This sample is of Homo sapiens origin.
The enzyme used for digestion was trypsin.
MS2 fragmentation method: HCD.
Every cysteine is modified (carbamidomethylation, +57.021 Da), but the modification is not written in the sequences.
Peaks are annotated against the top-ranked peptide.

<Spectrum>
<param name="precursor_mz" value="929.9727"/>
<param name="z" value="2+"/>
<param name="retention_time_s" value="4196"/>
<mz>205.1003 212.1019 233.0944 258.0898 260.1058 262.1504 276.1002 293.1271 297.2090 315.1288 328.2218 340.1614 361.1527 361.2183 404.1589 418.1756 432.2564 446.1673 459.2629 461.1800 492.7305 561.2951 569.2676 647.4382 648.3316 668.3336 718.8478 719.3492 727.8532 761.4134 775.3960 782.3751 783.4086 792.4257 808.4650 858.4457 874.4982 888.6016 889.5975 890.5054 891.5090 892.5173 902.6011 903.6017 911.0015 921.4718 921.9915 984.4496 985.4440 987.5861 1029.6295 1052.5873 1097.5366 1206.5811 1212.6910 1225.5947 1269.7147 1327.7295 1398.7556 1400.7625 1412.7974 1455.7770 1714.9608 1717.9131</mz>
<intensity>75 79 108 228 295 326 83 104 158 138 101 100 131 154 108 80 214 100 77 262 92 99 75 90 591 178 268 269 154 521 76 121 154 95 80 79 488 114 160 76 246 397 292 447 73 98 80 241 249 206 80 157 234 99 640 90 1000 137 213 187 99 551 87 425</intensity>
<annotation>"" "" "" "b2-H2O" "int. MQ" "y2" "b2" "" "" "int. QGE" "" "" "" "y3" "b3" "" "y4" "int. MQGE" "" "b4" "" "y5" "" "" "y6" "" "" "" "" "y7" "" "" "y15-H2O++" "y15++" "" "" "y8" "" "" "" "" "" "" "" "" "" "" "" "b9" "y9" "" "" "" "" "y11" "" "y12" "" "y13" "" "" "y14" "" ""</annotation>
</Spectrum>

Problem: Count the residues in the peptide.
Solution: 17 residues in total.

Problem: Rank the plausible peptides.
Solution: (+43.01)-TMQGEGPQLLLSEAVSR (confidence 0.99)

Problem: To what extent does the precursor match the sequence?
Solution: +2.9 ppm, based on a calculated m/z of 929.9700.

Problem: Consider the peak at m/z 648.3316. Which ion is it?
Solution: m/z 648.3316 is assigned as y6, that is, the last 6 residues (SEAVSR), charge 1+.

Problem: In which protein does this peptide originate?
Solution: Large proline-rich protein BAG6 (BAG6, P46379), residues 1053 to 1069.

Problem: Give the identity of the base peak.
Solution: m/z 1269.7147: y12, the last 12 residues (GPQLLLSEAVSR), charge 1+.